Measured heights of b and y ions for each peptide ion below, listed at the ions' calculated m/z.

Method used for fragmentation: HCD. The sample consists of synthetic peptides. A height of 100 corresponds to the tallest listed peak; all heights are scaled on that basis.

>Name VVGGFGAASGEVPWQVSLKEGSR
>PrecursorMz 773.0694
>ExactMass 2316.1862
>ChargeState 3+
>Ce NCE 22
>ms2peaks
199.1441/40 (b2)|256.1656/7 (b3)|313.1870/9 (b4)|460.2554/25 (b5)|
517.2769/8 (b6)|588.3140/26 (b7)|643.8462/23 (y11^2)|659.3511/21 (b8)|
693.3804/16 (y12^2)|746.3832/96 (b9)|757.9017/11 (y13^2)|786.4125/38 (y14^2)|
829.9285/49 (y15^2)|865.4470/63 (y16^2)|900.9656/26 (y17^2)|929.4763/100 (y18^2)|
1003.0105/24 (y19^2)|1031.5156/16 (b12)|1031.5212/16 (y20^2)|1060.0320/99 (y21^2)|
1286.6852/13 (y11)

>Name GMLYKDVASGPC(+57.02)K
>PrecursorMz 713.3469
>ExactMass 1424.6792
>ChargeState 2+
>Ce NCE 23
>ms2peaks
147.1128/6 (y1)|189.0692/24 (b2)|302.1533/73 (b3)|404.1962/18 (y3)|
461.2177/32 (y4)|465.2166/26 (b4)|481.2422/13 (y9^2)|548.2497/39 (y5)|
562.7739/53 (y10^2)|593.3116/6 (b5)|619.3159/90 (y11^2)|684.8361/4 (y12^2)|
708.3385/23 (b6)|718.3552/32 (y7)|807.4069/21 (b7)|833.3822/100 (y8)|
878.4440/26 (b8)|961.4772/77 (y9)|965.4761/15 (b9)|1022.4976/8 (b10)|
1124.5405/52 (y10)|1237.6245/13 (y11)|1279.5809/5 (b12)

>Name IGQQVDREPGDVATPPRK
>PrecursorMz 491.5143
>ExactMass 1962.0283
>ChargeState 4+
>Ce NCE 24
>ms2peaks
147.1128/1 (y1)|171.1128/9 (b2)|249.1634/11 (y4^2)|299.1714/4 (b3)|
299.6872/6 (y5^2)|303.2139/1 (y2)|335.2057/3 (y6^2)|346.5294/1 (y10^3)|
384.7400/4 (y7^2)|400.2667/5 (y3)|427.2299/2 (b4)|441.5774/2 (y12^3)|
442.2534/1 (y8^2)|463.7382/3 (b8^2)|470.7642/1 (y9^2)|479.9197/4 (y13^3)|
497.3195/41 (y4)|512.2645/1 (b9^2)|512.9425/6 (y14^3)|519.2905/6 (y10^2)|
526.2984/1 (b5)|540.7753/1 (b10^2)|555.6287/14 (y15^3)|583.8118/1 (y11^2)|
598.2888/25 (b11^2)|598.3671/18 (y5)|606.3149/2 (b17^3)|617.3220/100 (y17^3)|
641.3253/1 (b6)|647.8229/15 (b12^2)|661.8624/1 (y12^2)|669.4042/11 (y6)|
683.3415/8 (b13^2)|719.3759/4 (y13^2)|733.8654/1 (b14^2)|768.4727/1 (y7)|
768.9101/6 (y14^2)|832.9394/6 (y15^2)|883.4996/1 (y8)|926.4690/2 (b8)|
940.5211/1 (y9)|1037.5739/1 (y10)|1195.5702/1 (b11)|1294.6385/1 (b12)

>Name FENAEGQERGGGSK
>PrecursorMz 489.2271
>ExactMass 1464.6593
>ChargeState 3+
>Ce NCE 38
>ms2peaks
147.1128/26 (y1)|234.1448/16 (y2)|277.1183/54 (b2)|291.1663/7 (y3)|
348.1878/6 (y4)|391.1612/6 (b3)|405.2092/9 (y5)|409.7094/9 (y8^2)|
438.2201/58 (y9^2)|502.7414/38 (y10^2)|538.2599/42 (y11^2)|561.3104/16 (y6)|
595.2814/41 (y12^2)|659.8027/9 (y13^2)|690.3529/24 (y7)|818.4115/14 (y8)|
875.4330/100 (y9)|1004.4756/55 (y10)|1075.5127/13 (y11)

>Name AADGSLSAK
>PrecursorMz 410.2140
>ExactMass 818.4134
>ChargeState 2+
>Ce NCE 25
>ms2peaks
143.0815/30 (b2)|147.1128/9 (y1)|258.1085/4 (b3)|305.1819/10 (y3)|
374.6954/4 (y8^2)|505.2980/4 (y5)|562.3195/22 (y6)|677.3464/100 (y7)|
748.3835/18 (y8)

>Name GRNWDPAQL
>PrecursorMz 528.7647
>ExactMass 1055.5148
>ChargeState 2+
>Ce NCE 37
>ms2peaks
132.1019/13 (y1)|214.1299/4 (b2)|257.6297/1 (b4^2)|260.1605/4 (y2)|
315.1432/4 (b5^2)|328.1728/4 (b3)|363.6695/10 (b6^2)|399.1881/6 (b7^2)|
428.2504/2 (y4)|463.2174/1 (b8^2)|514.2521/6 (b4)|629.2791/100 (b5)|
726.3318/5 (b6)|797.3689/24 (b7)|925.4275/5 (b8)

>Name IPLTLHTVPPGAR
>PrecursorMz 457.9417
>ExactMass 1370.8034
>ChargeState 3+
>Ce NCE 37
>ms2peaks
175.1190/16 (y1)|200.6188/4 (y4^2)|211.1441/17 (b2)|246.1561/4 (y2)|
249.1452/21 (y5^2)|303.1775/4 (y3)|338.2130/3 (b6^2)|400.2303/37 (y4)|
417.7327/8 (y8^2)|425.2758/7 (b4)|474.2747/2 (y9^2)|497.2831/100 (y5)|
524.7985/2 (y10^2)|581.3406/4 (y11^2)|596.3515/19 (y6)|629.8669/2 (y12^2)|
675.4188/2 (b6)|697.3992/32 (y7)|834.4581/18 (y8)|947.5421/4 (y9)|
1048.5898/3 (y10)

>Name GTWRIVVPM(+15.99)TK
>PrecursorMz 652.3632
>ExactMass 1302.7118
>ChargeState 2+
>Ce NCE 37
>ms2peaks
147.1128/23 (y1)|159.0764/2 (b2)|248.1605/31 (y2)|357.2083/4 (b6^2)|
395.1959/5 (y3)|455.2689/7 (b8^2)|492.2487/27 (y4)|501.2568/13 (b4)|
591.3171/5 (y5)|614.3409/9 (b5)|713.4093/45 (b6)|812.4777/100 (b7)|
909.5305/4 (b8)|1056.5659/5 (b9)

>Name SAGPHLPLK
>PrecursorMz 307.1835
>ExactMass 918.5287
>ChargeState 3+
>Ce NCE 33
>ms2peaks
147.1128/100 (y1)|159.0764/29 (b2)|260.1969/36 (y2)|304.2000/17 (y5^2)|
352.7263/7 (y6^2)|357.2496/92 (y3)|381.2371/7 (y7^2)|387.2189/6 (b8^2)|
450.2096/8 (b5)|470.3337/22 (y4)|607.3926/10 (y5)

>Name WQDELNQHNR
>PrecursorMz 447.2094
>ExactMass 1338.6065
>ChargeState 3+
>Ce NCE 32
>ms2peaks
175.1190/47 (y1)|213.6140/11 (y3^2)|289.1619/82 (y2)|315.1452/4 (b2)|
334.6648/32 (y5^2)|391.2068/34 (y6^2)|426.2208/100 (y3)|455.7281/18 (y7^2)|
513.2416/36 (y8^2)|554.2794/66 (y4)|577.2709/10 (y9^2)|668.3223/99 (y5)|
781.4064/38 (y6)|910.4490/16 (y7)|1025.4760/9 (y8)

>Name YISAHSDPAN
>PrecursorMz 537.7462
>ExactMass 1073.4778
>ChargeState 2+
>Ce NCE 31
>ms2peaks
133.0608/100 (y1)|204.0979/6 (y2)|277.1547/18 (b2)|301.1506/19 (y3)|
364.1867/1 (b3)|387.6745/8 (b7^2)|416.1776/2 (y4)|436.2009/6 (b8^2)|
503.2096/2 (y5)|572.2827/8 (b5)|640.2686/6 (y6)|659.3148/5 (b6)|
711.3057/2 (y7)|774.3417/45 (b7)|798.3376/54 (y8)|871.3945/9 (b8)|
911.4218/6 (y9)|942.4316/47 (b9)

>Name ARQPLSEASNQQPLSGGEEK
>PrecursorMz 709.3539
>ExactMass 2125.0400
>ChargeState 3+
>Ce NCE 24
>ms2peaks
147.1128/4 (y1)|228.1455/3 (b2)|276.1554/6 (y2)|356.2041/7 (b3)|
391.7114/2 (b7^2)|408.7085/25 (y8^2)|427.2299/9 (b8^2)|462.2195/2 (y4)|
470.7460/8 (b9^2)|519.2409/12 (y5)|527.7675/10 (b10^2)|536.7671/5 (y10^2)|
566.3409/12 (b5)|591.7968/37 (b11^2)|593.7886/5 (y11^2)|606.2729/17 (y6)|
637.3046/8 (y12^2)|653.3729/6 (b6)|655.8260/38 (b12^2)|704.3524/13 (b13^2)|
719.3570/6 (y7)|780.8605/3 (y15^2)|782.4155/11 (b7)|804.4105/3 (b15^2)|
816.4098/100 (y8)|853.4526/13 (b8)|940.4847/11 (b9)|944.4683/62 (y9)|
1054.5276/10 (b10)|1072.5270/6 (y10)|1182.5862/5 (b11)|1186.5698/3 (y11)|
1310.6448/9 (b12)

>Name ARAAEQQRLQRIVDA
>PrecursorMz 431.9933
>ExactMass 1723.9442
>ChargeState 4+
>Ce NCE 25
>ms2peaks
185.6135/1 (b4^2)|205.0819/7 (y2)|228.1455/3 (b2)|250.1348/3 (b5^2)|
299.1826/6 (b3)|304.1503/1 (y3)|314.1641/1 (b6^2)|370.2197/16 (b4)|
409.5703/1 (y10^3)|436.9130/6 (b11^3)|456.2439/1 (b8^2)|474.6077/6 (b12^3)|
485.7932/4 (y8^2)|499.2623/9 (b5)|507.6305/20 (b13^3)|512.7859/1 (b9^2)|
545.9728/100 (b14^3)|549.8226/22 (y9^2)|573.3355/1 (y5)|613.8518/17 (y10^2)|
627.3209/1 (b6)|678.3731/2 (y11^2)|701.3940/1 (y6)|814.4781/1 (y7)

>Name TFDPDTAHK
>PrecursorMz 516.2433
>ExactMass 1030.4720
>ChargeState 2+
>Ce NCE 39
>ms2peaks
147.1128/47 (y1)|249.1234/29 (b2)|284.1717/50 (y2)|334.6718/19 (y6^2)|
355.2088/17 (y3)|456.2565/31 (y4)|571.2834/18 (y5)|668.3362/100 (y6)|
783.3632/28 (y7)